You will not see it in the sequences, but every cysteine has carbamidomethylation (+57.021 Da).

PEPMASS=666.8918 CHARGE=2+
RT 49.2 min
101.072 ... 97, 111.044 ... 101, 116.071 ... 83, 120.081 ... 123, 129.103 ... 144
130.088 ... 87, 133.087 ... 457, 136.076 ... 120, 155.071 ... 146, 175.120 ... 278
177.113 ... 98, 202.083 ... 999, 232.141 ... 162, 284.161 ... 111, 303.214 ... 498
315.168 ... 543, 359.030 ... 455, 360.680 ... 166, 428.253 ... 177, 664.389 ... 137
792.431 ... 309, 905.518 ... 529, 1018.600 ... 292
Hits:
1) SNLLLQFVDKR (99%)
Molecular formula: C60H101N17O17
Precursor error: +9.7 ppm
Intensity explained: 65%
Backbone bonds with an ion: 7 of 10
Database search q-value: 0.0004
Species: Dictyostelium discoideum
Precursor neutral mass: 1331.769 Da
Identified fragments:
  101.072 immonium Q
  120.081 immonium F
  175.120 y1
  202.083 b2
  303.214 y2
  315.168 b3
  428.253 b4
  664.389 y5
  792.431 y6
  905.518 y7
  1018.600 y8

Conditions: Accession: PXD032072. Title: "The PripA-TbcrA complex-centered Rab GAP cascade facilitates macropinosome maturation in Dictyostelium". The sample was sourced from Dictyostelium discoideum. The study identifies the PripA-TbcrA complex acting as a Rab GAP cascade during macropinosome maturation in Dictyostelium. Proteins bound to PripA-GFP were pulled down with anti-GFP beads, separated by SDS-PAGE, and each lane was cut into three slices for LC-MS/MS. Proteins were subjected to digestion with trypsin. These are HCD spectra acquired on Q Exactive.